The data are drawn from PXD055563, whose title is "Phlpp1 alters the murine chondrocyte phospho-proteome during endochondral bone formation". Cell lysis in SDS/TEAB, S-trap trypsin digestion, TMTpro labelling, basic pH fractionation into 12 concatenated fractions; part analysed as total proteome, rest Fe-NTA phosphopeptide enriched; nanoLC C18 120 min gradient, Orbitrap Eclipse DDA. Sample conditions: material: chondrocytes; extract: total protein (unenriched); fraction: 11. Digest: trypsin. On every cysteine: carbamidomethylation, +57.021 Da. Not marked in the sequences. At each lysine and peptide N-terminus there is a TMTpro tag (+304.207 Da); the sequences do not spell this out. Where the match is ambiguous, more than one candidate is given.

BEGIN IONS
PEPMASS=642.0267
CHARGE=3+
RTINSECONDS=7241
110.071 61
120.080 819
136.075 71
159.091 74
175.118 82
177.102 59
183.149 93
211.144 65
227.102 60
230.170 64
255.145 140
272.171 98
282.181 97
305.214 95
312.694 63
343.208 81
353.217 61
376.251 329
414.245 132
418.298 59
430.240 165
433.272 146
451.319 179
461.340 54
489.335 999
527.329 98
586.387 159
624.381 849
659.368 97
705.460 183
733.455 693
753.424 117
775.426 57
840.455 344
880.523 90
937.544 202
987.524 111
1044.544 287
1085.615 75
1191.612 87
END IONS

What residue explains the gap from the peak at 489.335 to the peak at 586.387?
For a gap of 97.052, the match is proline (P), with residue mass 97.053.

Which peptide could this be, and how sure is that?
#1 ALPFFGFSEPLAAPR (99%)

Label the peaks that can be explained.
mz,ion
120.080,imm(F)
175.118,y1
183.149,internal LP-CO
211.144,internal LP
227.102,internal EP
255.145,y2-NH3
272.171,y2
282.181,internal PLA
305.214,cleaved tag
312.694,y6++
343.208,y3
353.217,internal PLAA
376.251,b1
414.245,y4
461.340,a2
489.335,b2
527.329,y5
586.387,b3
624.381,y6
705.460,a4
733.455,b4
753.424,y7
840.455,y8
880.523,b5
937.544,b6
987.524,y9
1044.544,y10
1191.612,y11

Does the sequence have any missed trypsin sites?
No, none.